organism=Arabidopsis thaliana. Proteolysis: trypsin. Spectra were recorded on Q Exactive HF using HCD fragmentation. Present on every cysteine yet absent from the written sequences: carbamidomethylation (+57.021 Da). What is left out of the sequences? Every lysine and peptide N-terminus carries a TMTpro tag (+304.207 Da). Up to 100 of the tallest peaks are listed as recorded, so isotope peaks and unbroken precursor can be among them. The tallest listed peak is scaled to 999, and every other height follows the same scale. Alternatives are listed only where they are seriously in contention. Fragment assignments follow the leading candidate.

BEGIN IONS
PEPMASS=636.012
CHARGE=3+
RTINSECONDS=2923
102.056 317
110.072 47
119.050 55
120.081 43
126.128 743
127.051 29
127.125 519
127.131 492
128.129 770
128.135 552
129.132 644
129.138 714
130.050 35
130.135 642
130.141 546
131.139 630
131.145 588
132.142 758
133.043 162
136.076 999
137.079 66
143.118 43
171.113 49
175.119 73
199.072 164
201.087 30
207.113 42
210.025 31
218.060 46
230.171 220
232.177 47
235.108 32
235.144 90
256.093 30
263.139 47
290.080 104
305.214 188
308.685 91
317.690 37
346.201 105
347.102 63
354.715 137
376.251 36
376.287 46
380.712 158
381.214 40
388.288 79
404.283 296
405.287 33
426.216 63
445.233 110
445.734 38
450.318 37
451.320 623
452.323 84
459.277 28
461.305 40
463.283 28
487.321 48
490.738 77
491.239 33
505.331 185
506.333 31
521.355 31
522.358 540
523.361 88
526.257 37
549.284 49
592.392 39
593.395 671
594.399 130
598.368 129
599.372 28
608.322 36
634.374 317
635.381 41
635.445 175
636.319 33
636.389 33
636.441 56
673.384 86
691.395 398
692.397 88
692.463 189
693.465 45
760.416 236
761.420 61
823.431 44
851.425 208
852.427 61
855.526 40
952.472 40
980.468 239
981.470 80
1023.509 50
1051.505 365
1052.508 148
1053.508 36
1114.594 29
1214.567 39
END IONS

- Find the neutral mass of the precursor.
  The m/z less the proton mass (1.00728), all multiplied by 3, is 1905.014 Da.

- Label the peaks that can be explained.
  451.320 [y1 +K], 522.358 [y2 +A], 593.395 [y3 +A], 692.463 [y4 +V], 855.526 [y5 +Y], 608.322 [y8++ +CEA], 404.283 [b1 +V], 505.331 [b2 +T], 634.374 [b3 +E], 691.395 [b4 +G], 851.425 [b5 +C], 980.468 [b6 +E], 1051.505 [b7 +A], 1214.567 [b8 +Y], 487.321 [b2-H2O], 673.384 [b4-H2O], 376.287 [a1], 823.431 [a5], 952.472 [a6], 1023.509 [a7], 143.118 [int. VA-CO], 171.113 [int. VA], 201.087 [int. EA], 207.113 [int. AY-CO], 218.060 [int. GC], 235.108 [int. AY], 235.144 [int. YV-CO], 263.139 [int. YV], 290.080 [int. CE], 347.102 [int. EGC], 102.056 [imm. E], 133.043 [imm. C(cam)], 136.076 [imm. Y], 305.214 [intact tag], 126.128 [reporter], 127.125 [reporter], 127.131 [reporter], 128.129 [reporter], 128.135 [reporter], 129.132 [reporter], 129.138 [reporter], 130.135 [reporter], 130.141 [reporter], 131.139 [reporter], 131.145 [reporter], 132.142 [reporter], 137.079 [imm. Y M+1], 405.287 [b1 M+1], 452.323 [y1 M+1], 506.333 [b2 M+1], 523.361 [y2 M+1], 594.399 [y3 M+1], 635.381 [b3 M+1], 636.389 [b3 M+2], 692.397 [b4 M+1], 693.465 [y4 M+1], 852.427 [b5 M+1], 981.470 [b6 M+1], 1052.508 [b7 M+1], 1053.508 [b7 M+2]

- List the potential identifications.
  VTEGCEAYVAAK
Match confidence: 99%